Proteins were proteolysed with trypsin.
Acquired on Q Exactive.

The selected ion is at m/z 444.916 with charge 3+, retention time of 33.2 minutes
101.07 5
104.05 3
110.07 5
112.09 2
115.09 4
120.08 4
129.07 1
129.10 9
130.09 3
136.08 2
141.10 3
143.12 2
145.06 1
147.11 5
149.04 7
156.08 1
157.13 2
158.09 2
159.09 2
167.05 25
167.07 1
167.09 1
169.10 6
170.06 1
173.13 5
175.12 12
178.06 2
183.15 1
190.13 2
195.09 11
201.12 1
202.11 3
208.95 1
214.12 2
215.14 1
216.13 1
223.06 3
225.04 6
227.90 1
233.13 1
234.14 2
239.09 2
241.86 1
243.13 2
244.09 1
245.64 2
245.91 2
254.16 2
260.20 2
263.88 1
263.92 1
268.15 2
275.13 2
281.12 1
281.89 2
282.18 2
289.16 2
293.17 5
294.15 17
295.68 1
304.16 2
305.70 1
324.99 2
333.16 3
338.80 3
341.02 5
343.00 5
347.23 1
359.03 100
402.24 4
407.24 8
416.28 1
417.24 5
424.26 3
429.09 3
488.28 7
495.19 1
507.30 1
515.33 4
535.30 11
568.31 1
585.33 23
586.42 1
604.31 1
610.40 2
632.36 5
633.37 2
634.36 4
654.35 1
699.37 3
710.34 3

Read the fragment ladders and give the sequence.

Precursor m/z 444.916 at 3+ works out to 1331.726 Da neutral mass.

From a start of water plus a proton (19.018), the y ions read from the C-terminal end:
y1 175.12: +156.10 = R
y2 304.16: +129.04 = E
y3 417.24: +113.08 = L/I
y4 488.28: +71.04 = A
y5 585.33: +97.05 = P
y6 699.37: +114.04 = N
From the last y ion up to MH+: 633.36 = a gap of unknown composition

b series | from N-terminus | start H+ (1.007):
b2 195.09: +194.08 = a gap, perhaps G + H
b3 294.15: +99.06 = V
b4 407.24: +113.09 = L/I
b5 535.30: +128.06 = Q
b6 634.36: +99.06 = V

These singly charged ions give only part of the sequence: {194.08}VLQVNPALER. Leu and Ile weigh the same, so both are written L.

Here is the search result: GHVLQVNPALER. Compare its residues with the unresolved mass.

GH weighs 194.080, for the gap of 194.08.
The whole peptide comes to 1331.731 Da, against 1331.726 measured.

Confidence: 0.99
Fragment matches: 585.33 y5+; 294.15 b3+; 175.12 y1+; 195.09 b2+; 535.30 b5+; 407.24 b4+; 488.28 y4+; 293.17 y5++; 417.24 y3+; 110.07 H immonium; 101.07 Q immonium; 634.36 b6+; 699.37 y6+; 158.09 y1-NH3+; 112.09 R-NH3 immonium; 282.18 PAL internal; 304.16 y2+; 268.15 b5++; 507.30 a5+; 568.31 y5-NH3+; 167.09 a2+